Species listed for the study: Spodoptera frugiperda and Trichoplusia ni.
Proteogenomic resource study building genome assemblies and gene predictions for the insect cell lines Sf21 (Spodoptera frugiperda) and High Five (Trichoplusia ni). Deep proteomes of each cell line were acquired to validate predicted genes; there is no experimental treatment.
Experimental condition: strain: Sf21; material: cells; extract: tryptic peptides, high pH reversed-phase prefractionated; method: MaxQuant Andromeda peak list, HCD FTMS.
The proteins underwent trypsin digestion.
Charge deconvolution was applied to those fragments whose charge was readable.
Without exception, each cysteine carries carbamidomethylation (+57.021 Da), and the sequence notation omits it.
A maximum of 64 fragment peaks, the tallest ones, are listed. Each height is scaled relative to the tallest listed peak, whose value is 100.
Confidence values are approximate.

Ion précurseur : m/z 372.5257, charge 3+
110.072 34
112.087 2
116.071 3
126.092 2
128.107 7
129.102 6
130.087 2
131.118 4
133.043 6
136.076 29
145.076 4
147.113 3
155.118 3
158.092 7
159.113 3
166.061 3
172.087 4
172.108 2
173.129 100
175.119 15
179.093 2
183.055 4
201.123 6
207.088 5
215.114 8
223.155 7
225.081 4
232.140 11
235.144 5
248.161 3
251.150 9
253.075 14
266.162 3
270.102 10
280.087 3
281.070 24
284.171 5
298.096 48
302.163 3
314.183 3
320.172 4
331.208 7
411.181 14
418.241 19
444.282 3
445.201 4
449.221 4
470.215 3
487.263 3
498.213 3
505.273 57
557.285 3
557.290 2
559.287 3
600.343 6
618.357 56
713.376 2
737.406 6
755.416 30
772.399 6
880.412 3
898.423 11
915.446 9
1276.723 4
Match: SLCHLSSVGR
Conf.: 0.99
Calculated mass: 1114.5553 Da
Intensity explained: 73%
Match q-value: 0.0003
Neutral mass: 1114.555 Da
Residues the ladder does not order: S1-L2
Identified fragments: imm. H = 110.072; imm. R-NH3 = 112.087; imm. C(cam) = 133.043; y1-NH3 = 158.092; a2 = 173.129; y1 = 175.119; b2 = 201.123; y2-NH3 = 215.114; int(HL-CO) = 223.155; y2 = 232.140; int(HL) = 251.150; int(CH-CO) = 270.102; int(CH) = 298.096; y3-NH3 = 314.183; y3 = 331.208; int(LCH) = 411.181; y4 = 418.241; y8-H2O++ = 449.221; a4 = 470.215; y5-H2O = 487.263; b4 = 498.213; y5 = 505.273; y6-H2O = 600.343; y6 = 618.357; y7-H2O = 737.406; y7 = 755.416; y8-NH3 = 898.423; y8 = 915.446